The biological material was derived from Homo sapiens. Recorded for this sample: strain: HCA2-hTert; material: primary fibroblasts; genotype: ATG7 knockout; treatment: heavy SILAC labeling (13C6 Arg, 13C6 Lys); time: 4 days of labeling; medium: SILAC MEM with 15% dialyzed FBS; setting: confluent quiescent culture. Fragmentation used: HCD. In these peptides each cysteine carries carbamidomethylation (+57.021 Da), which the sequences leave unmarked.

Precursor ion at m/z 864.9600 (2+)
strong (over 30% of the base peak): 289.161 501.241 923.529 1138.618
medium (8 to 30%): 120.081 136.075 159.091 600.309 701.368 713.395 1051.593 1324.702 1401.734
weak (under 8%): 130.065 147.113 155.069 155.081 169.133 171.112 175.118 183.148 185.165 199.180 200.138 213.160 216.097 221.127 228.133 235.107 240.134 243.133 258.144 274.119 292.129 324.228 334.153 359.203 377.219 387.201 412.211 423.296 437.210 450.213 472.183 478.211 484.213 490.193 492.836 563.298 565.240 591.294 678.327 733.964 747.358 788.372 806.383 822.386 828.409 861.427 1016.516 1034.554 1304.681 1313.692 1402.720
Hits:
* IGSFWSQPLLVPDNR 0.99
Modified residues: none | Chemical formula: C80H121N21O22 | Calculated monoisotopic mass: 1727.8995 Da | Precursor error: +3.4 ppm | Matched intensity: 79% | Bond coverage: 11 of 14 | Source protein: EH domain-containing protein 2 (EHD2, Q9NZN4) | Position in protein: 254-268 | Stretches of unproven order: I1-G2, P8-L9, P12-D13
Ions assigned:
120.081  imm F
159.091  imm W
171.112  b2
175.118  y1
185.165  int(LV-28)
213.160  int(LV)
216.097  int(SQ)
235.107  int(SF)
240.134  b3-18
258.144  b3
274.119  int(WS)
289.161  y2
292.129  int(GSF)
324.228  int(PLL)
334.153  int(FW)
387.201  b4-18
423.296  int(PLLV)
478.211  int(GSFW)
484.213  y4-17
501.241  y4
563.298  a5
591.294  b5
600.309  y5
678.327  b6
713.395  y6
788.372  b7-18
806.383  b7
923.529  y8
1016.516  b9
1034.554  y9-17
1051.593  y9
1138.618  y10
1324.702  y11